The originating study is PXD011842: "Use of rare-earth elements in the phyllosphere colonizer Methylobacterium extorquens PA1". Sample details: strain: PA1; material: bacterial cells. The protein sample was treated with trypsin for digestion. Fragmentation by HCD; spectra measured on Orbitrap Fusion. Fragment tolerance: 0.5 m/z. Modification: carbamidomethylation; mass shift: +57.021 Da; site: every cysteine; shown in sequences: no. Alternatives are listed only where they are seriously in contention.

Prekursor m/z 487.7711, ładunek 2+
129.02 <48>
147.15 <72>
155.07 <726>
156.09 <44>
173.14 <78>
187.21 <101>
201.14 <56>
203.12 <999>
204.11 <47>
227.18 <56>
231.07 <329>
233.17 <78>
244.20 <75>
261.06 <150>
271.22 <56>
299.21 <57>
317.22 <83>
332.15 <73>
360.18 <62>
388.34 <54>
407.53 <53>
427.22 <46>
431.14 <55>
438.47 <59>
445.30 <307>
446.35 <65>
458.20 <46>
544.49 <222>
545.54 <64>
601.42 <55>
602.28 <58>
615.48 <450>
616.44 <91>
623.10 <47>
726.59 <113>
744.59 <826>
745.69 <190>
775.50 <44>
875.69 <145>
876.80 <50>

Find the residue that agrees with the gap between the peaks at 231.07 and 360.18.
Peak-to-peak difference 129.11; matches glutamate (E), residue mass 129.04.

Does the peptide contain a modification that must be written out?
No modification to report.

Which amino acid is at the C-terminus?
Lysine [K].

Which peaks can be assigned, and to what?
  147.15 y1
  203.12 a2
  231.07 b2
  299.21 y3-H2O
  317.22 y3
  332.15 a3
  360.18 b3
  388.34 y4
  431.14 b4
  438.47 y9 2+
  445.30 y5
  446.35 y5 M+1
  544.49 y6
  545.54 y6 M+1
  615.48 y7
  616.44 y7 M+1
  726.59 y8-H2O
  744.59 y8
  745.69 y8 M+1
  875.69 y9
  876.80 y9 M+1

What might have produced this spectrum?
VMEAVGAGIK
Probability: 99%

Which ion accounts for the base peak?
m/z 203.12 is due to a2, that is, the first 2 residues (VM), charge 1+, minus CO.